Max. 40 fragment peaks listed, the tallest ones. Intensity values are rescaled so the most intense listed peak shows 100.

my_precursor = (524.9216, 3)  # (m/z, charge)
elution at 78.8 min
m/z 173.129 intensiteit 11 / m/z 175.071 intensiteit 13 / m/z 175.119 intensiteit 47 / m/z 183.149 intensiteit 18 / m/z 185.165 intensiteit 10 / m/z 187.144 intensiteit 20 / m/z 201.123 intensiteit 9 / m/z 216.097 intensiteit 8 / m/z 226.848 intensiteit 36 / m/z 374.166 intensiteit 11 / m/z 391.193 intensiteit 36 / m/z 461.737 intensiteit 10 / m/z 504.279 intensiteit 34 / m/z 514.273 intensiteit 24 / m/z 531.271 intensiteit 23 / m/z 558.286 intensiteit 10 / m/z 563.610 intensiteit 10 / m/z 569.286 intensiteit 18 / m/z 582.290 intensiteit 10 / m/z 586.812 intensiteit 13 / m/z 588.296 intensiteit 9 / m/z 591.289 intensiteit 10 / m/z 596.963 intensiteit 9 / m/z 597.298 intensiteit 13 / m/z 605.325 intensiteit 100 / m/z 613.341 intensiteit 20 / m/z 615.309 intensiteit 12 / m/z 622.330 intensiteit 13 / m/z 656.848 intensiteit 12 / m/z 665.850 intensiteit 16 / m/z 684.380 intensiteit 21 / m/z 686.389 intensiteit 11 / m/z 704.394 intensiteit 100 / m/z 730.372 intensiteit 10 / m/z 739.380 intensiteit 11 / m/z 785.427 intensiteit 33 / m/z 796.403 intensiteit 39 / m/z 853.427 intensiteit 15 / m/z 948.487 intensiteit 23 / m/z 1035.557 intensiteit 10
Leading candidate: SSFTAMYTAVTTHR
Confidence in the match: very strong
Modifications: none
Monoisotopic mass: 1571.7402 Da
Precursor error: +1.7 ppm
Intensity explained: 21%
Bond coverage: 7 of 13
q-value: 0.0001
Protein: Glutathione reductase (gor, P06715)
Organism: Escherichia coli
Precursor neutral mass: 1571.743 Da
Order not fixed by the main ion series: F3-M6, T11-H13
Fragment assignments:
175.071	b(2)
175.119	y(1)
514.273	y(4)
613.341	y(5)
684.380	y(6)
785.427	y(7)
948.487	y(8)

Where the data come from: Sample: Escherichia coli. Conditions of this sample: material: cells. Digest: trypsin. Fragmentation was carried out by HCD.